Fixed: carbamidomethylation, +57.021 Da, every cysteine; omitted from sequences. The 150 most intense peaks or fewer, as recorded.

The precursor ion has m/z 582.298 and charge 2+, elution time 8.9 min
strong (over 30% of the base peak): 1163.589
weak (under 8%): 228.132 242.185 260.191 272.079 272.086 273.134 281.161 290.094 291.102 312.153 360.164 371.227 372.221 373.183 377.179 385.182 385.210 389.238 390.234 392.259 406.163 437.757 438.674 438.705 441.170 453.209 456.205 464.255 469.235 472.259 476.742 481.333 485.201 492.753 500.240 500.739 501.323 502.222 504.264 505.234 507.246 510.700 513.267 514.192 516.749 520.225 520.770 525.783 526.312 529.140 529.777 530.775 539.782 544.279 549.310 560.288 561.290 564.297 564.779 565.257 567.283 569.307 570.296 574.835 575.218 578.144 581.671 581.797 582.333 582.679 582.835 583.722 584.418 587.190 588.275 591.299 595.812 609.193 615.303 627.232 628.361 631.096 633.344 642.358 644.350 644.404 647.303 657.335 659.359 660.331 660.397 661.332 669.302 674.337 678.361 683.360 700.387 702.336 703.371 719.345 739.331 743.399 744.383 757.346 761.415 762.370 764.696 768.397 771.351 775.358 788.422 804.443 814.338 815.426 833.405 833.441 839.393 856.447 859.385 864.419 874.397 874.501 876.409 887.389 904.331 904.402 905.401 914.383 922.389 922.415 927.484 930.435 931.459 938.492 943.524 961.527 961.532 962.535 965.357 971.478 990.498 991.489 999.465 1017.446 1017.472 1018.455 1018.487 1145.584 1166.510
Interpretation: SDSLTRDELK, probability 90%
Molecular formula: C47H82N14O20 | Explained intensity: 70% | Backbone bonds with an ion: 6 of 9 | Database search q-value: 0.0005 | Protein: Cell division control protein 11 (CDC11, P32458) | Protein's organism: Saccharomyces cerevisiae | Measured neutral mass: 1162.581 Da | Order not shown by the fragments: S1-D2, T5-R6, L9-K10
Ion assignments: [(1163.589, "precursor"), (961.532, "y(8)"), (761.415, "y(6)"), (904.402, "b(8)"), (905.401, "b(8) isotope"), (775.358, "b(7)"), (744.383, "y(6)-NH3"), (660.331, "b(6)"), (876.409, "a(8)"), (962.535, "y(8) isotope"), (504.264, "y(4)"), (661.332, "b(6) isotope"), (943.524, "y(8)-H2O"), (874.501, "y(7)"), (500.240, "b(9)-H2O++"), (743.399, "y(6)-H2O"), (242.185, "y(2)-H2O"), (529.777, "y(9)-H2O++"), (999.465, "b(9)-H2O"), (371.227, "y(3)-H2O"), (389.238, "y(3)"), (437.757, "y(7)++"), (757.346, "b(7)-H2O"), (500.739, "b(9)-H2O++ isotope"), (272.086, "b(3)-H2O"), (642.358, "y(5)-H2O")]

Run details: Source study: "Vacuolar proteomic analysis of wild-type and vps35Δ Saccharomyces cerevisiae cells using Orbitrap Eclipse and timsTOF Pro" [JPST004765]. The sample was sourced from Saccharomyces cerevisiae. Vacuoles isolated from stationary-phase yeast cells; label-free LC-MS/MS acquired on Orbitrap Eclipse and timsTOF Pro for cross-validation. Digestion: trypsin.